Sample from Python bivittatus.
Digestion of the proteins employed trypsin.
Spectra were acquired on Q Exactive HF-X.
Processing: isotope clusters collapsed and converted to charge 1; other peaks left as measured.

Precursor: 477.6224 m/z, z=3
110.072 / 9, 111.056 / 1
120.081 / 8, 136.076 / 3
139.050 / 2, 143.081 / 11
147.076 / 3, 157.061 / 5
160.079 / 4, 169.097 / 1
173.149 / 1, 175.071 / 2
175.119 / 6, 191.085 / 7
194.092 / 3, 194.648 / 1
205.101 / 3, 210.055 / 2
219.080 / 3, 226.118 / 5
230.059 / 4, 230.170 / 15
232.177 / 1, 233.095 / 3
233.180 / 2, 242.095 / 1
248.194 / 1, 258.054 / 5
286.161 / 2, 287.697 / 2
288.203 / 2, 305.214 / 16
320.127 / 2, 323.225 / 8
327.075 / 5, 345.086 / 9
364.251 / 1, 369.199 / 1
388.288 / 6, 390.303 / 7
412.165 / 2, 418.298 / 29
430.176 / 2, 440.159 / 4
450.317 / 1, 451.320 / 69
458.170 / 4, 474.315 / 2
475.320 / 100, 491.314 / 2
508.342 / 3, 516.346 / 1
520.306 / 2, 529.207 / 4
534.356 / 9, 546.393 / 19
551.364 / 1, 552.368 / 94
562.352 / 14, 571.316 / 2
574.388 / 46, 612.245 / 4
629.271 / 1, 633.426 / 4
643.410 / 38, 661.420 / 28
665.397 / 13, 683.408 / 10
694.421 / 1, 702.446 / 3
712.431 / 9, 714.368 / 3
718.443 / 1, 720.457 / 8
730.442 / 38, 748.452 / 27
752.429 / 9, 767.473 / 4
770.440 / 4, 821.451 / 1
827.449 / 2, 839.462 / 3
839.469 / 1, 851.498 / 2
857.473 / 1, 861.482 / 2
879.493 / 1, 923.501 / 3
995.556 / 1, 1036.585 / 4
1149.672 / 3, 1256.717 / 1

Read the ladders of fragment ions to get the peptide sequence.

The precursor at m/z 477.6224 with charge 3+ has a neutral mass of 1429.845 Da.

y ladder as read from the C-terminus, with water plus a proton (19.018) as the base:
y1 451.320: +432.302 = K(+304.21)
y2 552.368: +101.048 = T
y3 683.408: +131.040 = M
y4 770.440: +87.032 = S
y5 857.473: +87.033 = S
The gap from the last y ion to the whole peptide (MH+) is 573.38, which corresponds to tentatively L/I + R, after taking off the terminal +304.21, order unknown

b series read N-terminus first; origin at a proton (1.007):
b1 418.298: +417.291 = L/I with the terminal +304.21
b2 475.320: +57.022 = G
b3 574.388: +99.068 = V
b4 661.420: +87.032 = S
b5 748.452: +87.032 = S
b6 879.493: +131.041 = M
Remainder from the last b ion to MH+ minus water: 533.35 = tentatively K(+304.21) + T, order unknown

Sequence matched: [TMTpro]-LGVSSMTK[TMTpro] (theoretical mass 1429.846 Da). The ladders do not distinguish L from I.

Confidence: confident
Assignments:
451.32 y1
552.37 y2
683.41 y3
770.44 y4
857.47 y5
418.30 b1
475.32 b2
574.39 b3
661.42 b4
748.45 b5
879.49 b6
534.36 y2-18
665.40 y3-18
752.43 y4-18
839.46 y5-18
995.56 y7-18
643.41 b4-18
730.44 b5-18
861.48 b6-18
390.30 a1
546.39 a3
633.43 a4
720.46 a5
851.50 a6
147.08 int(SS-28)
157.06 int(SS-18)
175.07 int(SS)
191.09 int(SM-28)
205.10 int(MT-28)
219.08 int(SM)
233.10 int(MT)
320.13 int(SMT)
305.21 cleaved tag